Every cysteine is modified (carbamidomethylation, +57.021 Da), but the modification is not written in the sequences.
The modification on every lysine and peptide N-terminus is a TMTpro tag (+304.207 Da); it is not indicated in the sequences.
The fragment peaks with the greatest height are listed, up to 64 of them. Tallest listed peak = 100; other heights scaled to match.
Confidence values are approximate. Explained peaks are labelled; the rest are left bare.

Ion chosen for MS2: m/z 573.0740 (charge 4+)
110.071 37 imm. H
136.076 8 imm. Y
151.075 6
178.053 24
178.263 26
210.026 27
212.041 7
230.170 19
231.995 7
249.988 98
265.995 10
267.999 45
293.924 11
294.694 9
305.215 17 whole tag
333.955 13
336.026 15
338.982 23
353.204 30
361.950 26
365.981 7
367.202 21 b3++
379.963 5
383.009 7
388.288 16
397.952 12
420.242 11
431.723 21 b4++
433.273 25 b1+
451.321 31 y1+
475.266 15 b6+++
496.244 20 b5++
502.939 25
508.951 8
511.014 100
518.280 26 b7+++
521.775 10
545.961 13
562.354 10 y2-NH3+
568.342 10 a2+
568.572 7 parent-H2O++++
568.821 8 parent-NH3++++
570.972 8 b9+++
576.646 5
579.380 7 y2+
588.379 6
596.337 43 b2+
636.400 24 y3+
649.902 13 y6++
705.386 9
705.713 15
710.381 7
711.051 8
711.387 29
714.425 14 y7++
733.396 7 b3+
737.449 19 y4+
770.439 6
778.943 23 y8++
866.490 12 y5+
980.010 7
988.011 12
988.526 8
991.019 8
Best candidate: QYHEEKETGQK, confident
Theoretical neutral mass: 2288.2582 Da | Backbone bonds with an ion: 10 of 10 | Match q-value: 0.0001 | Source protein: Endoplasmic reticulum lectin 1 (Erlec1, Q8VEH8) | Position in protein: 133-143 | Species: Mus musculus | Observed mass: 2288.267 Da | Order taken from the database: none

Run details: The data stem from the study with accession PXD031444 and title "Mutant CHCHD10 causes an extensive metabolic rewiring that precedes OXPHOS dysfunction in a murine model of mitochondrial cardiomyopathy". The sample was sourced from Mus musculus. Recorded for this sample: material: heart. Proteolytic enzyme: trypsin. These are HCD spectra acquired on Orbitrap Fusion Lumos.